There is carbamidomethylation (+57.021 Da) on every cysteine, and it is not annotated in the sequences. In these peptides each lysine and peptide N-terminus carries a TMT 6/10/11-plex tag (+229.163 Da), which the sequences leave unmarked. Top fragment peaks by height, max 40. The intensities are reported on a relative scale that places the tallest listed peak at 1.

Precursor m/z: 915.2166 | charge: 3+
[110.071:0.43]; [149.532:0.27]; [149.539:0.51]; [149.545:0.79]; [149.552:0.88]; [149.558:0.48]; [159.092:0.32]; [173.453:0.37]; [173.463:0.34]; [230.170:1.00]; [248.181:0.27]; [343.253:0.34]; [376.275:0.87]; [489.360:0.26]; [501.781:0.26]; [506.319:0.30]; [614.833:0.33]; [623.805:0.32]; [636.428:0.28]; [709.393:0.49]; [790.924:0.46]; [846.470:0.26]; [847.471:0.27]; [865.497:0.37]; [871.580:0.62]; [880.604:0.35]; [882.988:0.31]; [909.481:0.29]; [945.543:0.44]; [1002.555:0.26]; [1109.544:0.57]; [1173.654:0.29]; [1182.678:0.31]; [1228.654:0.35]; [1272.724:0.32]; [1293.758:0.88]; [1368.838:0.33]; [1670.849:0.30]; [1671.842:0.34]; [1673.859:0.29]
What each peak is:
y1 +K	376.275
y3 +FK	880.604
b8++	709.393
b9++ +Y	790.924
b10++ +L	847.471
b11++ +A	882.988
tag ion	230.170
Hits:
#1 MKQELEAEYLAVFKK - 0.90
PTMs: only the fixed ones; Explained intensity: 22%; Bond coverage: 6 of 14; Protein: Sorting nexin-5 (SNX5, Q9Y5X3); Residues: 124-138; Taxon: Homo sapiens; Precursor neutral mass: 2742.628 Da; Order not shown by the fragments: M1-E8, F13-K14
Likely interfering peptide: LYPWGVVEVENPEHNDFLK, charge 3, m/z 915.16; its peaks: y2 489.360, b2 506.319, y3 636.428, b5 846.470, y5 865.497, b6 945.543, y6 1002.555, b8 1173.654, y8 1228.654, b9 1272.724

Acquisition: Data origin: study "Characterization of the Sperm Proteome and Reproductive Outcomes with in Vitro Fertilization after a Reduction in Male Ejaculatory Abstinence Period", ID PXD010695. The biological material was derived from Homo sapiens. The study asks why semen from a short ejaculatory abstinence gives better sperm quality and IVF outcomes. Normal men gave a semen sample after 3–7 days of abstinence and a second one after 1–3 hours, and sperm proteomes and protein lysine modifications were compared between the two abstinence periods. Sample details: material: sperm from semen; clinical group: normal. Proteins were proteolysed with trypsin. Fragmentation by HCD; spectra measured on Orbitrap Fusion.